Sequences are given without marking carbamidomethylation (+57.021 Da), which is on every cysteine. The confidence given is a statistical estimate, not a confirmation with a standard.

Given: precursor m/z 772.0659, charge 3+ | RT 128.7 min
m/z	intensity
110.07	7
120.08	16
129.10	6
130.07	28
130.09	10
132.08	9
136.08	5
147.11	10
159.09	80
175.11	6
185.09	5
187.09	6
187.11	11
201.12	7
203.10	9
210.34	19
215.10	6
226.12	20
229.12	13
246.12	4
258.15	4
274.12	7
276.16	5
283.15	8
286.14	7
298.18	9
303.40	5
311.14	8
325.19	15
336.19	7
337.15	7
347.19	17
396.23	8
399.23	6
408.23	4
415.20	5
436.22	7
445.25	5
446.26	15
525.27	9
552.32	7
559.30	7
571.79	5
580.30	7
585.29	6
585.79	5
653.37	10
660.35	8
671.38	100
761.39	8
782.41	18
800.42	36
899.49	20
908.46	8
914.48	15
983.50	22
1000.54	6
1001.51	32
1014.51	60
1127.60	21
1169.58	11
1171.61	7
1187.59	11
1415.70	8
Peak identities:
110.07 → immonium H
120.08 → immonium F
129.10 → y1-H2O
130.09 → y1-NH3
147.11 → y1
159.09 → immonium W
175.11 → a2
185.09 → b2-H2O
187.11 → internal DV-CO
201.12 → internal LD-CO
203.10 → b2
215.10 → internal DV
226.12 → internal PQ
229.12 → internal LD
246.12 → internal SW-CO
258.15 → y2-H2O
274.12 → internal SW
276.16 → y2
298.18 → b3-H2O
325.19 → internal PQV
336.19 → y6 2+
347.19 → y3
396.23 → internal PQVA
415.20 → internal WLD
446.26 → y4
525.27 → internal PQVAE
552.32 → b5
585.29 → b10-H2O 2+
585.79 → b10-NH3 2+
653.37 → b6
671.38 → y6
899.49 → y8
914.48 → b8
983.50 → b9-H2O
1001.51 → b9
1014.51 → y9
1127.60 → y10
1169.58 → b10-H2O
1187.59 → b10
1415.70 → b12
Putative IDs:
- TTLVHTFNSWLDVEPQVAEK	confident, 99%
Modifications: none | Chemical formula: C105H160N26O33 | Mass error: +5.1 ppm | Backbone bonds with an ion: 13 of 19 | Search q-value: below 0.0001 | Protein match: Alcohol dehydrogenase (Q29QY4) | Order not shown by the fragments: L3-H5, F7-N8, V13-E14, P15-Q16

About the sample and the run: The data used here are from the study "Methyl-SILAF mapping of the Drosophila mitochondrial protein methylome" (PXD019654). This sample is of Drosophila melanogaster origin. Protease: trypsin. MS/MS fragmentation: HCD.